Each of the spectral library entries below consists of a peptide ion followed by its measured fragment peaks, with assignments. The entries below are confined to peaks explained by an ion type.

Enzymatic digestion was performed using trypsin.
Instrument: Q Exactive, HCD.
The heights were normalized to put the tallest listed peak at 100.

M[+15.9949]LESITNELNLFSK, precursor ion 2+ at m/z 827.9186
120.081 100 Imm-F
129.103 16 y1-18
130.087 13 y1-17
147.113 24 y1
197.129 16 b2-64
200.140 12 int(LN-28)
228.135 12 int(LN)
233.132 72 a2
234.145 14 y2
261.127 52 b2
326.173 13 b3-64
381.214 14 y3
390.170 43 b3
459.190 14 b4-18
477.204 12 b4
608.347 14 y5
964.511 18 y8
1065.559 46 y9
1178.640 12 y10
1265.672 33 y11
1394.714 19 y12
Conf.: 99%

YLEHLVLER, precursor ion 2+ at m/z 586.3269
110.072 37 Imm-H
136.076 100 Imm-Y
175.119 23 y1
249.160 51 a2
383.732 27 y6^2+
417.246 13 y3
448.253 11 y7^2+
516.318 31 y4
629.401 35 y5
766.460 31 y6
895.502 35 y7
Conf.: 99%

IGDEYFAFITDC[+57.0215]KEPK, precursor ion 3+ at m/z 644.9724
120.081 100 Imm-F
129.103 15 y1-18
133.043 25 Imm-C(cam)
136.076 18 Imm-Y
147.113 7 y1
171.113 8 b2
219.113 6 int(FA)
244.166 13 y2
302.099 10 int(GDE)
661.338 6 y5
776.362 6 y6
815.386 9 y13-18^2+
877.408 21 y7
910.416 10 y15^2+
990.496 12 y8
1137.566 13 y9
1208.605 14 y10
Conf.: 99%

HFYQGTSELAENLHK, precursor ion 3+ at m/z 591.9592
102.055 39 Imm-E
110.072 100 Imm-H
120.081 50 Imm-F
129.103 32 y1-18
130.087 15 y1-17
136.076 42 Imm-Y
147.113 31 y1
199.071 17 int(SE-18)
217.082 14 int(SE)
257.140 22 a2
266.162 16 y2-18
284.172 32 y2
285.135 34 b2
402.177 16 b7-18^2+
412.738 15 y7^2+
430.189 15 b3-18
466.701 15 b8-18^2+
511.299 16 y4
576.257 19 b4
633.272 26 b5
640.343 39 y5
694.349 14 y6-17
711.380 95 y6
716.319 25 b6-18
803.352 27 b7-18
824.466 53 y7
932.388 19 b8-18
950.398 47 b8
1040.539 24 y9
Conf.: 99%